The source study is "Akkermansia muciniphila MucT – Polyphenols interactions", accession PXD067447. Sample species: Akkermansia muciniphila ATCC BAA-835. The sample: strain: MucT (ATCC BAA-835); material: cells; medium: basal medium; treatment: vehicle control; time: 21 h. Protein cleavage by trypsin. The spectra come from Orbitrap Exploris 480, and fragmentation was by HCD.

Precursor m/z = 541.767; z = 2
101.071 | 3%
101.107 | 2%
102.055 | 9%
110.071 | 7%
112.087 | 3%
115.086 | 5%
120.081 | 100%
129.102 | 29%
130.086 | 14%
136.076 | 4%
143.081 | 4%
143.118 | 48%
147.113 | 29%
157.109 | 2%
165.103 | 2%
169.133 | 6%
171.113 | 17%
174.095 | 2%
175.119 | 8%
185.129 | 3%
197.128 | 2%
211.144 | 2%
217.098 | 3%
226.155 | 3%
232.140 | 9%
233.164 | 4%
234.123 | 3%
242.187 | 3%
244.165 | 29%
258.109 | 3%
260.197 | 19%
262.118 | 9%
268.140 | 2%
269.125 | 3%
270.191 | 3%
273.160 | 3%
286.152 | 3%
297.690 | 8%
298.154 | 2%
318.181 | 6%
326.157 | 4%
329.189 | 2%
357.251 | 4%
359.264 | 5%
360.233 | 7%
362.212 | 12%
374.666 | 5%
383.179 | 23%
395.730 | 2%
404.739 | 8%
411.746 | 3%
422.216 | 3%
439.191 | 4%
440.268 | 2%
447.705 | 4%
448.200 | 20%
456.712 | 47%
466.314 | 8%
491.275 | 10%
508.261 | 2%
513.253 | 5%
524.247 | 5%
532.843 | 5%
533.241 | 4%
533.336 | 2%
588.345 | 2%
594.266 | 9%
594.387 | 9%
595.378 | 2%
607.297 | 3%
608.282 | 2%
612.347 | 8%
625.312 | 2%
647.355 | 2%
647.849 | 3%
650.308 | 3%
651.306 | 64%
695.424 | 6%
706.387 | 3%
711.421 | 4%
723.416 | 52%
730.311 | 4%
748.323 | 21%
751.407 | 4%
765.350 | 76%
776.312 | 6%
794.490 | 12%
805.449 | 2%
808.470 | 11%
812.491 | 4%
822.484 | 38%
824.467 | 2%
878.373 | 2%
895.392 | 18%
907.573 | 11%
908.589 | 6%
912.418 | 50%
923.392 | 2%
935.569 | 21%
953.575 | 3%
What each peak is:
175.119 → y1+ +R
232.140 → y2+ +G
360.233 → y3+ +K
491.275 → y4+ +M
651.306 → y6+ +GC
326.157 → y6++
765.350 → y7+ +N
383.179 → y7++
912.418 → y8+ +F
456.712 → y8++
513.253 → y9++ +L
171.113 → b2+ +GL
318.181 → b3+ +F
157.109 → y1-H2O+
748.323 → y7-NH3+
374.666 → y7-NH3++
895.392 → y8-NH3+
448.200 → y8-NH3++
143.118 → a2+
234.123 → internal FN-CO
262.118 → internal FN
101.107 → imm K
112.087 → imm R-NH3
120.081 → imm F
Ranking:
* GLFNGCMKGR | 99%
Modifications: none | Calculated monoisotopic mass: 1081.5161 Da | Bond coverage: 8 of 9 | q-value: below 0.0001 | Protein match: Phosphoenolpyruvate carboxykinase [GTP] (pckG, B2URF0) | Taxon: Akkermansia muciniphila | Order taken from the database: G5-C6
Probably mixed in: RLPVQEVLK [z=2] - y1+ 147.113, y2+ 260.197, b2+ 270.191, y3+ 359.264, b4+ 466.314, b6+ 723.416, y7+ 812.491, b7+ 822.484, b8+ 935.569